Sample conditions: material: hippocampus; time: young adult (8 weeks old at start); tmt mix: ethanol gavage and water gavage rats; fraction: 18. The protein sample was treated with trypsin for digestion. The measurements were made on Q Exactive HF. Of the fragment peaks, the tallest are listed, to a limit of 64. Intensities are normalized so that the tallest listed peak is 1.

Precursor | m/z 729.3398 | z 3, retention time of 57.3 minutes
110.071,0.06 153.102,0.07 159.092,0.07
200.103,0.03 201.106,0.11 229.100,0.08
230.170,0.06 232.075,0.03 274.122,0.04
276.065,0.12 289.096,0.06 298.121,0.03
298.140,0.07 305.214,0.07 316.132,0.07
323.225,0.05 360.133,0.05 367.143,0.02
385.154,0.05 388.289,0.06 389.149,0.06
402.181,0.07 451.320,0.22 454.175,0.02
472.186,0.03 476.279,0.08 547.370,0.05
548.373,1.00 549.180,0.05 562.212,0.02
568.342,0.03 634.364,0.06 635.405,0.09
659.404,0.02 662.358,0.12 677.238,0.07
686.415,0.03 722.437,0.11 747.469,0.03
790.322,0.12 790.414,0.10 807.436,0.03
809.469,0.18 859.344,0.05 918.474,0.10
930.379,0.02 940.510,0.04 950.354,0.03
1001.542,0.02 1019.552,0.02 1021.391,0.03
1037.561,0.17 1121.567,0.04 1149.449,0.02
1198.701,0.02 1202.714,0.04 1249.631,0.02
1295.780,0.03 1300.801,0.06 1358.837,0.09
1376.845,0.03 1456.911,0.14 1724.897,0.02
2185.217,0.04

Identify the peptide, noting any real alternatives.
DC[Carbamidomethyl]LC[Carbamidomethyl]QLC[Carbamidomethyl]AQPMSSSPK[TMTpro]
Confidence: very strong

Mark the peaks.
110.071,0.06 [?] 153.102,0.07 [?] 159.092,0.07 [?]
200.103,0.03 [internal-AQ] 201.106,0.11 [internal-PM-CO] 229.100,0.08 [internal-PM]
230.170,0.06 [?] 232.075,0.03 [internal-C[Carbamidomethyl]A] 274.122,0.04 [internal-C[Carbamidomethyl]L]
276.065,0.12 [b2] 289.096,0.06 [internal-C[Carbamidomethyl]Q] 298.121,0.03 [internal-PMS-H2O]
298.140,0.07 [?] 305.214,0.07 [intact tag] 316.132,0.07 [internal-PMS]
323.225,0.05 [?] 360.133,0.05 [internal-C[Carbamidomethyl]AQ] 367.143,0.02 [?]
385.154,0.05 [?] 388.289,0.06 [?] 389.149,0.06 [b3]
402.181,0.07 [internal-LC[Carbamidomethyl]Q] 451.320,0.22 [y1] 454.175,0.02 [?]
472.186,0.03 [?] 476.279,0.08 [?] 547.370,0.05 [?]
548.373,1.00 [y2] 549.180,0.05 [b4] 562.212,0.02 [internal-C[Carbamidomethyl]LC[Carbamidomethyl]Q]
568.342,0.03 [?] 634.364,0.06 [?] 635.405,0.09 [y3]
659.404,0.02 [?] 662.358,0.12 [?] 677.238,0.07 [b5]
686.415,0.03 [?] 722.437,0.11 [y4] 747.469,0.03 [?]
790.322,0.12 [b6] 790.414,0.10 [?] 807.436,0.03 [?]
809.469,0.18 [y5] 859.344,0.05 [?] 918.474,0.10 [?]
930.379,0.02 [?] 940.510,0.04 [y6] 950.354,0.03 [b7]
1001.542,0.02 [?] 1019.552,0.02 [y7-H2O] 1021.391,0.03 [b8]
1037.561,0.17 [y7] 1121.567,0.04 [?] 1149.449,0.02 [b9]
1198.701,0.02 [?] 1202.714,0.04 [?] 1249.631,0.02 [?]
1295.780,0.03 [?] 1300.801,0.06 [?] 1358.837,0.09 [?]
1376.845,0.03 [?] 1456.911,0.14 [?] 1724.897,0.02 [?]
2185.217,0.04 [?]

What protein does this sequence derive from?
Actin-binding LIM protein 1 (Ablim1, A0A8I5Y6A1), residues 230 to 245.